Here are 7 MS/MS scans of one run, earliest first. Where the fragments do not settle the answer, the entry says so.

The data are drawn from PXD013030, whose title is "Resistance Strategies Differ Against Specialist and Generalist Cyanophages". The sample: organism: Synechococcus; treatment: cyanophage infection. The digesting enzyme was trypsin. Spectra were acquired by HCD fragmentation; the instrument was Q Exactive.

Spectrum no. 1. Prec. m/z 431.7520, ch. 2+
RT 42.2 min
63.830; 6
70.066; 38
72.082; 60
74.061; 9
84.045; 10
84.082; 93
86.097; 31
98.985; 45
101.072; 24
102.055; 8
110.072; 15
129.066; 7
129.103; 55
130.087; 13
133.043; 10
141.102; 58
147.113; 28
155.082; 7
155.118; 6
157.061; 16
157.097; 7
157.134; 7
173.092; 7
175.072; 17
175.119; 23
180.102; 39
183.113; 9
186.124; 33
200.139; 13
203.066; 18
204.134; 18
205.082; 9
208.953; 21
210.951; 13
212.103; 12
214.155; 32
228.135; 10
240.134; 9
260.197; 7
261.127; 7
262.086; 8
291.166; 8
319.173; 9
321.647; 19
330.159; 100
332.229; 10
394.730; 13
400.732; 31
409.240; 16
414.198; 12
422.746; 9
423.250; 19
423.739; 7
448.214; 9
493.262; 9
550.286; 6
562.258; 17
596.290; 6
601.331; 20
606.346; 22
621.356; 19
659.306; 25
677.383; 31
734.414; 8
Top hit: (+57.02)-KALTTSGK (55%); alternatively K(+57.02)ALTTSGK (35%)
Precursor neutral mass: 861.489 Da
Ions assigned under the best match:
63.830; 6 "none"
70.066; 38 "none"
72.082; 60 "none"
74.061; 9 "imm(T)"
84.045; 10 "none"
84.082; 93 "imm(K-NH3)"
86.097; 31 "imm(L/I)"
98.985; 45 "none"
101.072; 24 "none"
102.055; 8 "none"
110.072; 15 "none"
129.066; 7 "none"
129.103; 55 "y1-H2O"
130.087; 13 "y1-NH3"
133.043; 10 "none"
141.102; 58 "none"
147.113; 28 "y1"
155.082; 7 "none"
155.118; 6 "none"
157.061; 16 "none"
157.097; 7 "none"
157.134; 7 "none"
173.092; 7 "none"
175.072; 17 "none"
175.119; 23 "none"
180.102; 39 "none"
183.113; 9 "none"
186.124; 33 "b1"
200.139; 13 "none"
203.066; 18 "none"
204.134; 18 "y2"
205.082; 9 "none"
208.953; 21 "none"
210.951; 13 "none"
212.103; 12 "none"
214.155; 32 "none"
228.135; 10 "none"
240.134; 9 "b2-NH3"
260.197; 7 "none"
261.127; 7 "none"
262.086; 8 "none"
291.166; 8 "y3"
319.173; 9 "none"
321.647; 19 "none"
330.159; 100 "none"
332.229; 10 "none"
394.730; 13 "none"
400.732; 31 "none"
409.240; 16 "none"
414.198; 12 "none"
422.746; 9 "precursor-H2O(2+)"
423.250; 19 "none"
423.739; 7 "none"
448.214; 9 "none"
493.262; 9 "y5"
550.286; 6 "none"
562.258; 17 "none"
596.290; 6 "none"
601.331; 20 "none"
606.346; 22 "y6"
621.356; 19 "none"
659.306; 25 "none"
677.383; 31 "y7"
734.414; 8 "none"

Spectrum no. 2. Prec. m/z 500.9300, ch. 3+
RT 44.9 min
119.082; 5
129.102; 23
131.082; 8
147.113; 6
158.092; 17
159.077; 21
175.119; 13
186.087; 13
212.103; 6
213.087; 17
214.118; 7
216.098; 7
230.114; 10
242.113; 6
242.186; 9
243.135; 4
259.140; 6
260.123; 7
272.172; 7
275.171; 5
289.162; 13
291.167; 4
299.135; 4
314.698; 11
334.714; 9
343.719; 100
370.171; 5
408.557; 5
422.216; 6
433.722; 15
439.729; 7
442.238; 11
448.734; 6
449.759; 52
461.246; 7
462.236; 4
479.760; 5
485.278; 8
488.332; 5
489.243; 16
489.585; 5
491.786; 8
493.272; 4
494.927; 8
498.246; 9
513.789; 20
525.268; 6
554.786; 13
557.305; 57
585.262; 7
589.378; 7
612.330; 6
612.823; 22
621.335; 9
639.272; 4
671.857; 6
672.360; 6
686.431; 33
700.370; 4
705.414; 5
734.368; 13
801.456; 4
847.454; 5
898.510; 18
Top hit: TGTQSGAPDPTK(+57.02)KR (40%); alternatively TGTQSGAPDPTKK(+57.02)R (35%)
Precursor neutral mass: 1499.768 Da
Ions assigned under the best match:
119.082; 5 "none"
129.102; 23 "none"
131.082; 8 "a2"
147.113; 6 "none"
158.092; 17 "y1-NH3"
159.077; 21 "b2"
175.119; 13 "y1"
186.087; 13 "none"
212.103; 6 "int TQ-H2O"
213.087; 17 "int PD"
214.118; 7 "none"
216.098; 7 "int QS"
230.114; 10 "int TQ"
242.113; 6 "b3-H2O"
242.186; 9 "none"
243.135; 4 "none"
259.140; 6 "none"
260.123; 7 "b3"
272.172; 7 "none"
275.171; 5 "none"
289.162; 13 "none"
291.167; 4 "none"
299.135; 4 "none"
314.698; 11 "none"
334.714; 9 "y5-H2O(2+)"
343.719; 100 "y5(2+)"
370.171; 5 "b4-H2O"
408.557; 5 "none"
422.216; 6 "none"
433.722; 15 "none"
439.729; 7 "none"
442.238; 11 "none"
448.734; 6 "none"
449.759; 52 "y7(2+)"
461.246; 7 "none"
462.236; 4 "none"
479.760; 5 "none"
485.278; 8 "y8(2+)"
488.332; 5 "y3"
489.243; 16 "none"
489.585; 5 "none"
491.786; 8 "none"
493.272; 4 "none"
494.927; 8 "precursor-H2O(3+)"
498.246; 9 "none"
513.789; 20 "y9(2+)"
525.268; 6 "none"
554.786; 13 "none"
557.305; 57 "y10(2+)"
585.262; 7 "b7-H2O"
589.378; 7 "y4"
612.330; 6 "y11-H2O(2+)"
612.823; 22 "y11-NH3(2+)"
621.335; 9 "y11(2+)"
639.272; 4 "none"
671.857; 6 "y12(2+)"
672.360; 6 "y12(2+) 13C"
686.431; 33 "y5"
700.370; 4 "y13(2+)"
705.414; 5 "none"
734.368; 13 "none"
801.456; 4 "y6"
847.454; 5 "none"
898.510; 18 "y7"

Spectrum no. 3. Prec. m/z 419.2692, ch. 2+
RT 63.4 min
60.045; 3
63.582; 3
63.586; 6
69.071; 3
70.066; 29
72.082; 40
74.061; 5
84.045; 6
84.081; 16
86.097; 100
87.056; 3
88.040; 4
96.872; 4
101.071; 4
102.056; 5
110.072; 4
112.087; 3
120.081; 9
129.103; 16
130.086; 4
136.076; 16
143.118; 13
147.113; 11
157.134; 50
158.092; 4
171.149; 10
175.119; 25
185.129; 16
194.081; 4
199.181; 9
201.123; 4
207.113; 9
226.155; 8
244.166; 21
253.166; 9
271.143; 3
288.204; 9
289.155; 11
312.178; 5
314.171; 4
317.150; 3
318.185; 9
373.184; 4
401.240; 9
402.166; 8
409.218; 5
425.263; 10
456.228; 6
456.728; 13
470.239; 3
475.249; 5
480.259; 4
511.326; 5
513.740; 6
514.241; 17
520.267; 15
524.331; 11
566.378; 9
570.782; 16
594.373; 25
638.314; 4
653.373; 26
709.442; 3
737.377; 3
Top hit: unidentified
Precursor neutral mass: 836.524 Da

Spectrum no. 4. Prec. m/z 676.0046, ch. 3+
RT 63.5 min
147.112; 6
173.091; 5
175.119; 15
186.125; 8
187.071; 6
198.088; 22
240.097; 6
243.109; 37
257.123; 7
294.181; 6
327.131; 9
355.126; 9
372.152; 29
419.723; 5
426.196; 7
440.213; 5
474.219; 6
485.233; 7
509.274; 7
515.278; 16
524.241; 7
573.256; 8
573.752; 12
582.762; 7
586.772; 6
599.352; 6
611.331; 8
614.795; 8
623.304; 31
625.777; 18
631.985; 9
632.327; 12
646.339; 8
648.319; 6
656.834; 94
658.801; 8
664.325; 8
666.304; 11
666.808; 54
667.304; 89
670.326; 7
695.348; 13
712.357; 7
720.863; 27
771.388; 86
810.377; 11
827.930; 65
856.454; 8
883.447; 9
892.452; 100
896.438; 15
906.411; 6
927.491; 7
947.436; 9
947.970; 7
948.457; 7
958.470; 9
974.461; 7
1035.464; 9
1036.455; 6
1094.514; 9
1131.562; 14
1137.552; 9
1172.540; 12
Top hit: unidentified
Precursor neutral mass: 2024.992 Da

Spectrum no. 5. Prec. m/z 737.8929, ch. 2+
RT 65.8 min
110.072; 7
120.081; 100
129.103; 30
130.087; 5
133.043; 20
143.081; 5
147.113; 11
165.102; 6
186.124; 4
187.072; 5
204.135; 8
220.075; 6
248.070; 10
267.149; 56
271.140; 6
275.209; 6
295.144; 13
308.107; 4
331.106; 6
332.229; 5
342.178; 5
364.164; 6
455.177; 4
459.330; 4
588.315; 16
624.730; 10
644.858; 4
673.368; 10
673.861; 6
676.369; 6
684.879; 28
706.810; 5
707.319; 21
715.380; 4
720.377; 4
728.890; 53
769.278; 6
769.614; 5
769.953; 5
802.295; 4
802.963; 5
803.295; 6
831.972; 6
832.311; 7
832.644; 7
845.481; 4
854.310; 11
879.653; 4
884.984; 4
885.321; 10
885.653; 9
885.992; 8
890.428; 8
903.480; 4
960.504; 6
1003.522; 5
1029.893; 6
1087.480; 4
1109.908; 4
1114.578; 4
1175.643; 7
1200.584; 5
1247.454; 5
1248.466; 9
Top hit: EGISKDE(+57.02)AEALKK (30%); alternatively EGISKDEAE(+57.02)ALKK (30%); alternatively EGISK(+57.02)DEAEALKK (10%)
Precursor neutral mass: 1473.771 Da
Ions assigned under the best match:
110.072; 7 "none"
120.081; 100 "none"
129.103; 30 "y1-H2O"
130.087; 5 "y1-NH3"
133.043; 20 "none"
143.081; 5 "none"
147.113; 11 "y1"
165.102; 6 "none"
186.124; 4 "none"
187.072; 5 "b2"
204.135; 8 "none"
220.075; 6 "none"
248.070; 10 "none"
267.149; 56 "none"
271.140; 6 "none"
275.209; 6 "y2"
295.144; 13 "none"
308.107; 4 "none"
331.106; 6 "none"
332.229; 5 "none"
342.178; 5 "none"
364.164; 6 "none"
455.177; 4 "none"
459.330; 4 "y4"
588.315; 16 "y10(2+)"
624.730; 10 "none"
644.858; 4 "y11(2+)"
673.368; 10 "y12(2+)"
673.861; 6 "none"
676.369; 6 "none"
684.879; 28 "none"
706.810; 5 "none"
707.319; 21 "none"
715.380; 4 "none"
720.377; 4 "none"
728.890; 53 "precursor-H2O(2+)"
769.278; 6 "none"
769.614; 5 "none"
769.953; 5 "none"
802.295; 4 "none"
802.963; 5 "none"
803.295; 6 "none"
831.972; 6 "none"
832.311; 7 "none"
832.644; 7 "none"
845.481; 4 "y7"
854.310; 11 "none"
879.653; 4 "none"
884.984; 4 "none"
885.321; 10 "none"
885.653; 9 "none"
885.992; 8 "none"
890.428; 8 "none"
903.480; 4 "none"
960.504; 6 "y8"
1003.522; 5 "none"
1029.893; 6 "none"
1087.480; 4 "b10"
1109.908; 4 "none"
1114.578; 4 "none"
1175.643; 7 "y10"
1200.584; 5 "b11"
1247.454; 5 "none"
1248.466; 9 "none"

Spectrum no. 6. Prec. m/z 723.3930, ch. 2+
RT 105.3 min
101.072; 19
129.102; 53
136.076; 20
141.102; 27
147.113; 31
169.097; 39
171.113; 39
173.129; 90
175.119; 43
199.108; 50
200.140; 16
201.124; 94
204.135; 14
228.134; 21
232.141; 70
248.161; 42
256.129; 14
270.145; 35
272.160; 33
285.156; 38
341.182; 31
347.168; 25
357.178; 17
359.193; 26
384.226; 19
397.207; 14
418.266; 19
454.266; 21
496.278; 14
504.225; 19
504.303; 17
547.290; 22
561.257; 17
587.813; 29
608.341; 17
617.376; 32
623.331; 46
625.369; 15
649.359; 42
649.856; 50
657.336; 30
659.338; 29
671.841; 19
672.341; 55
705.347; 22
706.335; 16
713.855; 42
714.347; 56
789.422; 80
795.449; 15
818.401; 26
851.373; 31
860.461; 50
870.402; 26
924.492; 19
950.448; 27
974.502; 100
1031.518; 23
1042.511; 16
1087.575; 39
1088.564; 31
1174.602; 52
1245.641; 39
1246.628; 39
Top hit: SLASLNAGDLSGK(+57.02)R (70%)
Precursor neutral mass: 1444.771 Da
Ions assigned:
101.072; 19 "none"
129.102; 53 "none"
136.076; 20 "none"
141.102; 27 "none"
147.113; 31 "none"
169.097; 39 "none"
171.113; 39 "none"
173.129; 90 "a2"
175.119; 43 "y1"
199.108; 50 "none"
200.140; 16 "none"
201.124; 94 "b2"
204.135; 14 "none"
228.134; 21 "none"
232.141; 70 "none"
248.161; 42 "none"
256.129; 14 "none"
270.145; 35 "none"
272.160; 33 "b3"
285.156; 38 "none"
341.182; 31 "b4-H2O"
347.168; 25 "none"
357.178; 17 "int AGDL"
359.193; 26 "b4"
384.226; 19 "none"
397.207; 14 "none"
418.266; 19 "none"
454.266; 21 "b5-H2O"
496.278; 14 "none"
504.225; 19 "none"
504.303; 17 "none"
547.290; 22 "none"
561.257; 17 "none"
587.813; 29 "y11(2+)"
608.341; 17 "none"
617.376; 32 "y5"
623.331; 46 "y12(2+)"
625.369; 15 "none"
649.359; 42 "none"
649.856; 50 "none"
657.336; 30 "none"
659.338; 29 "none"
671.841; 19 "none"
672.341; 55 "none"
705.347; 22 "none"
706.335; 16 "none"
713.855; 42 "none"
714.347; 56 "none"
789.422; 80 "y7"
795.449; 15 "none"
818.401; 26 "none"
851.373; 31 "none"
860.461; 50 "y8"
870.402; 26 "none"
924.492; 19 "none"
950.448; 27 "none"
974.502; 100 "y9"
1031.518; 23 "none"
1042.511; 16 "none"
1087.575; 39 "none"
1088.564; 31 "none"
1174.602; 52 "none"
1245.641; 39 "none"
1246.628; 39 "none"

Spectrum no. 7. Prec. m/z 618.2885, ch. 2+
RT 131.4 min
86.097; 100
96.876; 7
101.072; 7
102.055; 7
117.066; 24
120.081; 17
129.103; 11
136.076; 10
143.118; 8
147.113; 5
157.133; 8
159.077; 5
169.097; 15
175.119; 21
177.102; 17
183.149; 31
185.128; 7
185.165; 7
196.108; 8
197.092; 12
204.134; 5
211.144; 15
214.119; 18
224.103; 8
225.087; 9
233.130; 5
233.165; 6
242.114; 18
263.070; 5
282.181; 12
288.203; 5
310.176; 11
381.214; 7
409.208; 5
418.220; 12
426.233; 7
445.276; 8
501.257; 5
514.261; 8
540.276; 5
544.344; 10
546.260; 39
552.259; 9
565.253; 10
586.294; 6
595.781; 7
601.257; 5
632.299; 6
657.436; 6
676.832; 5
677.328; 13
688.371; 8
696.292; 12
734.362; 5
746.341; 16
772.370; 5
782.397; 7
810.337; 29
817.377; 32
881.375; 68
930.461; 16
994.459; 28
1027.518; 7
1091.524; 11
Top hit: (+57.02)-SPIANMM(+15.99)GWR (80%)
Precursor neutral mass: 1234.562 Da
Ions assigned:
86.097; 100 "imm(L/I)"
96.876; 7 "none"
101.072; 7 "none"
102.055; 7 "none"
117.066; 24 "a1"
120.081; 17 "none"
129.103; 11 "none"
136.076; 10 "none"
143.118; 8 "none"
147.113; 5 "none"
157.133; 8 "int IA-CO"
159.077; 5 "none"
169.097; 15 "none"
175.119; 21 "y1"
177.102; 17 "none"
183.149; 31 "int PI-CO"
185.128; 7 "int IA"
185.165; 7 "none"
196.108; 8 "none"
197.092; 12 "none"
204.134; 5 "none"
211.144; 15 "int PI"
214.119; 18 "a2"
224.103; 8 "b2-H2O"
225.087; 9 "none"
233.130; 5 "none"
233.165; 6 "none"
242.114; 18 "b2"
263.070; 5 "none"
282.181; 12 "int PIA"
288.203; 5 "none"
310.176; 11 "none"
381.214; 7 "none"
409.208; 5 "none"
418.220; 12 "y3"
426.233; 7 "b4"
445.276; 8 "none"
501.257; 5 "y4-CH4SO"
514.261; 8 "y9-CH4SO(2+)"
540.276; 5 "b5"
544.344; 10 "none"
546.260; 39 "y9(2+)"
552.259; 9 "none"
565.253; 10 "y4"
586.294; 6 "none"
595.781; 7 "none"
601.257; 5 "none"
632.299; 6 "y5-CH4SO"
657.436; 6 "none"
676.832; 5 "none"
677.328; 13 "none"
688.371; 8 "none"
696.292; 12 "y5"
734.362; 5 "none"
746.341; 16 "y6-CH4SO"
772.370; 5 "none"
782.397; 7 "none"
810.337; 29 "y6"
817.377; 32 "y7-CH4SO"
881.375; 68 "y7"
930.461; 16 "y8-CH4SO"
994.459; 28 "y8"
1027.518; 7 "y9-CH4SO"
1091.524; 11 "y9"